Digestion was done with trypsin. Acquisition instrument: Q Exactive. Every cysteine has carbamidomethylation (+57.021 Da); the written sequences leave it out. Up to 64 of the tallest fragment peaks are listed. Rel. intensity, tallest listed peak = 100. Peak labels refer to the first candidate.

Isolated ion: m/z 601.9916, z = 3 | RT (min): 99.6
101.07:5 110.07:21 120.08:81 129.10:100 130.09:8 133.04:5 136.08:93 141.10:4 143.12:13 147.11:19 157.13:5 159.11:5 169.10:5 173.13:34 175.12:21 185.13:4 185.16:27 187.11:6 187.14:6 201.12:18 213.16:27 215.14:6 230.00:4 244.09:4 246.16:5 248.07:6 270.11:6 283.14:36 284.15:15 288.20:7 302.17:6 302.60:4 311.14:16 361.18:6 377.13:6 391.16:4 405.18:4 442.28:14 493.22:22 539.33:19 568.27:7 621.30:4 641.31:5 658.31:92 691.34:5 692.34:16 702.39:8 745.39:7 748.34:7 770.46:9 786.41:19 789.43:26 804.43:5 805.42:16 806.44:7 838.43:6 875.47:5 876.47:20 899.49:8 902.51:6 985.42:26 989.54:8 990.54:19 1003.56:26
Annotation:
ion	m/z
imm. F	120.08
y1	175.12
y3	361.18
int NEF	391.16
y6	658.31
y13 2+	745.39
y7	786.41
y15 2+	838.43
y8	899.49
Sequences that fit:
* KSVSINEFLKPAEGER [high, 90%]
Modifications: none | Elemental formula: C79H130N22O26 | Matched intensity: 23% | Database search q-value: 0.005